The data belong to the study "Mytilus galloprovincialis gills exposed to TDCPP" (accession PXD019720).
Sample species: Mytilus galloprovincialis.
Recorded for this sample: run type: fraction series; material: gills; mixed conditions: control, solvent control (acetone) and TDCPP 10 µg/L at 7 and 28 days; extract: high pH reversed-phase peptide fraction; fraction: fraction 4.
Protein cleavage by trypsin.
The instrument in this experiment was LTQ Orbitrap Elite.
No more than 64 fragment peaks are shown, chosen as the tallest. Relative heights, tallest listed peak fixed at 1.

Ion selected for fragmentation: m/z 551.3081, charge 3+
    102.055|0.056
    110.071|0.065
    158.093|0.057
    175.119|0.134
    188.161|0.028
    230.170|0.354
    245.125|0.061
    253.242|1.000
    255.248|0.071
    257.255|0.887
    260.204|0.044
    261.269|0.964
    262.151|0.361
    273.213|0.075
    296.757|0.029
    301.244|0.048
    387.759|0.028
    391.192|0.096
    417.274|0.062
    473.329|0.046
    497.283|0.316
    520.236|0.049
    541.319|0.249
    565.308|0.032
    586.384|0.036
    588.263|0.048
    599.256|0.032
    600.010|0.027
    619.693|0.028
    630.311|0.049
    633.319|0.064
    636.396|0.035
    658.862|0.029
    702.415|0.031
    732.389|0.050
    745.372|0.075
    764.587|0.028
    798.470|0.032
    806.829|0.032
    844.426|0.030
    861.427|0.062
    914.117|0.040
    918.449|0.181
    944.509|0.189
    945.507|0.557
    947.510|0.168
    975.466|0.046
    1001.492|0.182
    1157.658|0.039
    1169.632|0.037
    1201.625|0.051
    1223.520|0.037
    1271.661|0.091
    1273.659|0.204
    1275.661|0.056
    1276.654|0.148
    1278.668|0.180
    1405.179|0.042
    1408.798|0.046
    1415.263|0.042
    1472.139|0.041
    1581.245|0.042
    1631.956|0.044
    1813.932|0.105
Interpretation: [TMT6plex]-K[TMT6plex]M[Oxidation]GEVIEESR
Posterior probability: 90%
Alternative assignments: none
Formula: C64[13C]8H124N16[15N]2O23S
Monoisotopic mass: 1650.9017 Da
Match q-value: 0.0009
Organism: Mytilus galloprovincialis
Neutral mass: 1650.902 Da
Order taken from the database: K1-M2
Annotation:
  175.119 y1
  262.151 y2
  391.192 y3
  520.236 y4
  633.319 y5
  732.389 y6
  861.427 y7
  918.449 y8
  158.093 y1-NH3
  245.125 y2-NH3
  1001.492 y9-CH4SO
  102.055 imm(E)
  230.170 tag ion